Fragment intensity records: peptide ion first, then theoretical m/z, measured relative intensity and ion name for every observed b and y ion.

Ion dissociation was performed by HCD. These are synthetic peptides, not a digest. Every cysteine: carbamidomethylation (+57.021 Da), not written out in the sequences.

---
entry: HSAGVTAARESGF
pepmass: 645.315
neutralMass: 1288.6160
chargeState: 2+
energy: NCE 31
moz: [225.10, 296.14, 353.16, 452.23, 534.27, 553.27, 562.78, 737.36, 838.41, 937.47, 994.50, 1065.53, 1152.56]
I: [100, 12, 8, 17, 8, 4, 8, 8, 29, 8, 38, 83, 62]
annotation: ["b2", "b3", "b4", "b5", "b11^2", "b6", "b12^2", "y7", "y8", "y9", "y10", "y11", "y12"]

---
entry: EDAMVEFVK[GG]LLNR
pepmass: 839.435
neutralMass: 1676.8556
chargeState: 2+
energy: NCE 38
moz: [175.12, 245.08, 289.16, 316.11, 402.25, 447.15, 515.33, 757.47, 856.54, 1003.60, 1132.65, 1231.72, 1362.76]
I: [33, 28, 11, 60, 15, 11, 21, 33, 25, 51, 100, 58, 14]
annotation: ["y1", "b2", "y2", "b3", "y3", "b4", "y4", "y5", "y6", "y7", "y8", "y9", "y10"]

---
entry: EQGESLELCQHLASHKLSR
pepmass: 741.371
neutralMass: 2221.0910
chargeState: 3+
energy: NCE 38
moz: [175.12, 258.11, 262.15, 375.24, 399.73, 503.33, 524.80, 640.39, 668.85, 725.39, 727.42, 789.91, 798.46, 846.45, 889.97, 911.54, 983.00, 1048.60, 1176.66, 1336.69, 1449.77]
I: [35, 13, 18, 21, 7, 24, 24, 21, 18, 16, 50, 27, 100, 10, 18, 81, 12, 50, 25, 21, 16]
annotation: ["y1", "b2", "y2", "y3", "y7^2", "y4", "y9^2", "y5", "y11^2", "y12^2", "y6", "y13^2", "y7", "y14^2", "y15^2", "y8", "y17^2", "y9", "y10", "y11", "y12"]

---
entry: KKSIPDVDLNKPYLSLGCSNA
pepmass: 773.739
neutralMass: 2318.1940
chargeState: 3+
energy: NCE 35
moz: [129.10, 204.10, 257.20, 291.13, 335.20, 344.23, 384.73, 442.25, 451.16, 457.31, 498.79, 508.18, 555.81, 619.86, 621.27, 669.39, 749.92, 768.46, 806.46, 849.97, 883.49, 906.52, 935.03, 996.57, 1015.04, 1081.50, 1110.62, 1238.71]
I: [100, 31, 40, 15, 4, 6, 5, 15, 5, 75, 5, 6, 4, 8, 4, 17, 8, 14, 16, 31, 20, 13, 10, 9, 3, 3, 12, 6]
annotation: ["b2^2", "y2", "b2", "y3", "b6^2", "b3", "b7^2", "b8^2", "y4", "b4", "b9^2", "y5", "b10^2", "b11^2", "y6", "b6", "b13^2", "b7", "b14^2", "b15^2", "b8", "b16^2", "b17^2", "b9", "b18^2", "y10", "b10", "b11"]

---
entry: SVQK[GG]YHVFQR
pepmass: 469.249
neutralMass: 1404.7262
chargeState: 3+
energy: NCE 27
moz: [175.12, 187.11, 343.69, 425.22, 450.25, 546.29, 549.31, 610.32, 659.85, 686.37, 849.44]
I: [16, 48, 11, 13, 49, 64, 33, 100, 10, 34, 27]
annotation: ["y1", "b2", "y5^2", "y6^2", "y3", "y7^2", "y4", "y8^2", "y9^2", "y5", "y6"]

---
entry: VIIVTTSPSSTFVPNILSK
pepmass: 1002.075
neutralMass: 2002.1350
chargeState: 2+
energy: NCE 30
moz: [147.11, 213.16, 234.14, 326.24, 347.23, 425.31, 460.31, 526.36, 574.36, 645.36, 671.41, 688.87, 714.44, 770.48, 917.55, 1018.59, 1105.63, 1192.66, 1289.71, 1376.74, 1477.79, 1578.84, 1677.91]
I: [2, 36, 6, 38, 11, 11, 3, 5, 2, 5, 100, 2, 2, 10, 7, 5, 4, 4, 55, 17, 11, 13, 3]
annotation: ["y1", "b2", "y2", "b3", "y3", "b4", "y4", "b5", "y5", "y12^2", "y6", "y13^2", "b7", "y7", "y8", "y9", "y10", "y11", "y12", "y13", "y14", "y15", "y16"]

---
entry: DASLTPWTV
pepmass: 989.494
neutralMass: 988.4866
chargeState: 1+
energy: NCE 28
moz: [187.07, 219.13, 274.10, 387.19, 405.21, 488.24, 502.27, 585.29, 603.31, 771.37, 872.41]
I: [2, 1, 6, 6, 6, 15, 100, 5, 15, 3, 3]
annotation: ["b2", "y2", "b3", "b4", "y3", "b5", "y4", "b6", "y5", "b7", "b8"]

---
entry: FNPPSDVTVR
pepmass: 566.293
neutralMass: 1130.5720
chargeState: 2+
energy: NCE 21
moz: [262.12, 435.74, 492.76, 773.42, 870.47]
I: [10, 100, 2, 4, 14]
annotation: ["b2", "y8^2", "y9^2", "y7", "y8"]

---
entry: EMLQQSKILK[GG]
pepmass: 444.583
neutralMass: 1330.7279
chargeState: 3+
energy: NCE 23
moz: [187.62, 244.17, 261.09, 261.16, 308.21, 351.73, 374.24, 415.76, 423.21, 479.79, 487.32, 502.23, 536.33, 601.85, 615.42, 630.29, 702.45, 830.51, 845.42, 958.50]
I: [7, 8, 16, 100, 8, 20, 73, 40, 2, 50, 18, 2, 60, 5, 4, 2, 13, 17, 2, 3]
annotation: ["y2^2", "y3^2", "b2", "y1", "y4^2", "y5^2", "y2", "y6^2", "b7^2", "y7^2", "y3", "b4", "y8^2", "y9^2", "y4", "b5", "y5", "y6", "b7", "b8"]

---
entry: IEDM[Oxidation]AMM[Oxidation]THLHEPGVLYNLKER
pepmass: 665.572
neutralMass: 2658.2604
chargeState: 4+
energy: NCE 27
moz: [175.12, 243.13, 358.16, 411.73, 432.26, 468.27, 594.84, 651.67, 659.38, 695.35, 719.03, 727.89, 736.30, 768.04, 786.04, 806.39, 822.45, 829.06, 849.40, 862.88, 919.42, 935.53, 977.00, 1078.04, 1188.67]
I: [3, 52, 10, 6, 6, 6, 42, 6, 16, 19, 26, 6, 6, 16, 6, 100, 19, 6, 39, 13, 3, 10, 3, 6, 16]
annotation: ["y1", "b2", "b3", "y6^2", "y3", "y7^2", "y10^2", "y16^3", "y5", "y17^3", "y18^3", "y12^2", "b12^2", "y19^3", "b20^3", "y20^3", "y6", "b21^3", "y21^3", "b15^2", "b16^2", "y7", "y16^2", "y18^2", "y10"]

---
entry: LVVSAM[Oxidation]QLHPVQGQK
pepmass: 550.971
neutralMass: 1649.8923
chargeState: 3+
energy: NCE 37
moz: [147.11, 213.16, 275.17, 332.19, 397.22, 460.25, 517.79, 559.32, 591.31, 626.83, 656.37, 670.34, 719.88, 793.43, 906.52, 1034.57]
I: [17, 53, 2, 19, 2, 16, 2, 16, 10, 7, 100, 15, 6, 33, 14, 8]
annotation: ["y1", "b2", "y2", "y3", "y7^2", "y4", "y9^2", "y5", "y10^2", "y11^2", "y6", "y12^2", "y13^2", "y7", "y8", "y9"]

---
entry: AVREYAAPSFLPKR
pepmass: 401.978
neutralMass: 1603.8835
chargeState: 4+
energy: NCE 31
moz: [171.11, 175.12, 200.64, 257.18, 282.17, 303.21, 310.16, 327.21, 330.71, 345.68, 374.23, 400.27, 422.76, 456.26, 458.27, 478.93, 513.35, 619.32, 660.42, 690.36, 747.45, 761.39, 844.50]
I: [4, 28, 5, 4, 23, 4, 3, 12, 7, 2, 21, 89, 100, 22, 9, 1, 35, 45, 54, 67, 92, 8, 12]
annotation: ["b2", "y1", "y3^2", "y4^2", "y7^3", "y2", "b5^2", "b3", "y5^2", "b6^2", "y6^2", "y3", "y7^2", "b4", "y8^2", "y12^3", "y4", "b5", "y5", "b6", "y6", "b7", "y7"]

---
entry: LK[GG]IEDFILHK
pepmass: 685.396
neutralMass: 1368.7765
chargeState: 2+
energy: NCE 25
moz: [147.11, 284.17, 356.23, 397.26, 469.31, 510.34, 598.36, 612.34, 628.85, 657.41, 713.38, 772.44, 860.45, 901.48, 973.54, 1014.56, 1086.62, 1223.68]
I: [13, 21, 41, 10, 20, 4, 9, 15, 39, 17, 8, 9, 4, 39, 11, 100, 16, 8]
annotation: ["y1", "y2", "b2", "y3", "b3", "y4", "b4", "b9^2", "y9^2", "y5", "b5", "y6", "b6", "y7", "b7", "y8", "b8", "b9"]